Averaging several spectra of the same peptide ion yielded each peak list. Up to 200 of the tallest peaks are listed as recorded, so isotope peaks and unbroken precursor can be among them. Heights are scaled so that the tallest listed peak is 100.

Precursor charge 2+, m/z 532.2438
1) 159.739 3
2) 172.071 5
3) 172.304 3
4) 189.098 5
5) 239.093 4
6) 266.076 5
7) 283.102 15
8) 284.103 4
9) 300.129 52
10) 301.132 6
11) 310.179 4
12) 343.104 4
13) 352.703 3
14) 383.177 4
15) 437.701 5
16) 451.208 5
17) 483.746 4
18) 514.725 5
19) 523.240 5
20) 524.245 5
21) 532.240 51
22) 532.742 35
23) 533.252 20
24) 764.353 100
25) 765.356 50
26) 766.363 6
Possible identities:
* NGQPENNYK (prob. 90%)
Modified residues: none | Calculated monoisotopic mass: 1062.4730 Da | Explained intensity: 88% | Backbone bonds with an ion: 3 of 8 | Order taken from the database: N1-G2, P4-N7, Y8-K9
Peak identities: b2 172.071; b3-NH3 283.102; b3-NH3 isotope 284.103; b3 300.129; b3 isotope 301.132; y2 310.179; y7-H2O^2+ 437.701; precursor-H2O^2+ 523.240; precursor^2+ 532.240; precursor^2+ isotope 532.742; precursor^2+ 2nd isotope 533.252; y6 764.353; y6 isotope 765.356; y6 2nd isotope 766.363

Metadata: MS2 fragmentation method: HCD.